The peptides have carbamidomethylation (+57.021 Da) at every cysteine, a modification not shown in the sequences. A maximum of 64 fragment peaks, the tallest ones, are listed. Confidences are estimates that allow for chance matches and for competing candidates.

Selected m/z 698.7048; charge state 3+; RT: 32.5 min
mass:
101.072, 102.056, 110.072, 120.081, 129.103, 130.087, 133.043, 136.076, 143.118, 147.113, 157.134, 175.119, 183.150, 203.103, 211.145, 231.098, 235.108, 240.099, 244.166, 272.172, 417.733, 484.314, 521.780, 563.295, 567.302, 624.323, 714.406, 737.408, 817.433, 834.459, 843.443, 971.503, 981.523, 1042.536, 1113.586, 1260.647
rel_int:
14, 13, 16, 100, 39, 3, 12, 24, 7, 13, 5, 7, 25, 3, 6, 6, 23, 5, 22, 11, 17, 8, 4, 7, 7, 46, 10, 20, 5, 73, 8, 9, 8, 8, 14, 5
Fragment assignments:
mz,ion
175.119,y1
272.172,y2
567.302,y5
624.323,y6
737.408,y7
834.459,y8
417.733,y8^2
981.523,y9
484.314,b4
714.406,b6
843.443,b7
971.503,b8
1042.536,b9
521.780,b9^2
1113.586,b10
1260.647,b11
817.433,y8-NH3
183.150,int PL-CO
203.103,int ET-CO
211.145,int PL
231.098,int ET
563.295,int PLGGTH
101.072,immonium Q
102.056,immonium E
110.072,immonium H
120.081,immonium F
ID: KLLETEEQAAFPLGGTHPR (very high)
Modifications: none | Theoretical neutral mass: 2093.0906 Da | Share of listed intensity explained: 75% | Bonds covered: 12 of 18 | Neutral mass: 2093.093 Da | Order not shown by the fragments: K1-E4, T5-E6, G15-H17

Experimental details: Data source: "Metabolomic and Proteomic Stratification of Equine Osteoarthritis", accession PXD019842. Source species: Equus caballus. The sample: material: synovial fluid; extract: native (no depletion). Peptides were produced with trypsin as the protease. The mass spectrometer was Q Exactive.